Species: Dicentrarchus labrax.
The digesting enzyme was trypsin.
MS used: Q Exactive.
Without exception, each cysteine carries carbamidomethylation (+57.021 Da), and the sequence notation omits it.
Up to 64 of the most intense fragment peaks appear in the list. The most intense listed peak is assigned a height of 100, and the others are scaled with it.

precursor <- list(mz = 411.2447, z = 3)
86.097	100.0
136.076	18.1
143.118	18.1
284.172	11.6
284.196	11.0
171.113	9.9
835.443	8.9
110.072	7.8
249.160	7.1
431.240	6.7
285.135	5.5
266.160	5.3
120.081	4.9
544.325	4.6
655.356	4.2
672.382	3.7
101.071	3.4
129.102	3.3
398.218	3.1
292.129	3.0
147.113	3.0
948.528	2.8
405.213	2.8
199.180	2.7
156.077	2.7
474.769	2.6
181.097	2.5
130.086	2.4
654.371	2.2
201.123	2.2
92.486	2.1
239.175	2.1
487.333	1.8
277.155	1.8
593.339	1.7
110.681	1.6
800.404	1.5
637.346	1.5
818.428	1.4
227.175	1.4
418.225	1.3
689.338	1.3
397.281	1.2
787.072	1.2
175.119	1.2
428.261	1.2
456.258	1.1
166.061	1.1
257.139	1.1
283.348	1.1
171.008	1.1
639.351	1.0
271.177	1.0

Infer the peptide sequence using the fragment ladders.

For precursor m/z 411.2447 and charge 3+: neutral mass 1230.712 Da.

Series: y; read from: C-terminus; start: water plus a proton (19.018):
y1 147.113: +128.095 = K
y2 284.172: +137.059 = H
y3 431.240: +147.068 = F
y4 544.325: +113.085 = L/I
y5 672.382: +128.057 = Q
y6 835.443: +163.061 = Y
y7 948.528: +113.085 = L/I
Last y -> MH+ (whole peptide): 283.19 = an open gap

b fragments, read from the N-terminus, starting with one proton (1.007):
b2 171.113: +170.106 = a gap (could be A + V, or G + L/I, in either order)
b3 284.196: +113.083 = L/I
b4 397.281: +113.085 = L/I

Putting the steps together: <170.106>LLYQLFHK. This is not a full sequence. L is written for L/I.

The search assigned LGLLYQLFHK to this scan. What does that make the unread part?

170.106 = LG (calculated 170.106)
Its calculated mass is 1230.712 Da, and the precursor gives 1230.712.

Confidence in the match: 0.99
Matched peaks: 147.113 [y1] | 284.172 [y2] | 431.240 [y3] | 544.325 [y4] | 672.382 [y5] | 835.443 [y6] | 418.225 [y6++] | 948.528 [y7] | 474.769 [y7++] | 171.113 [b2] | 284.196 [b3] | 397.281 [b4] | 129.102 [y1-H2O] | 130.086 [y1-NH3] | 266.160 [y2-H2O] | 655.356 [y5-NH3] | 143.118 [a2] | 199.180 [internal LL-CO] | 227.175 [internal LL] | 249.160 [internal LY-CO] | 257.139 [internal FH-CO] | 277.155 [internal LY] | 285.135 [internal FH] | 292.129 [internal YQ] | 398.218 [internal LFH] | 405.213 [internal LYQ] | 86.097 [Imm-L/I] | 101.071 [Imm-Q] | 110.072 [Imm-H] | 120.081 [Imm-F] | 136.076 [Imm-Y]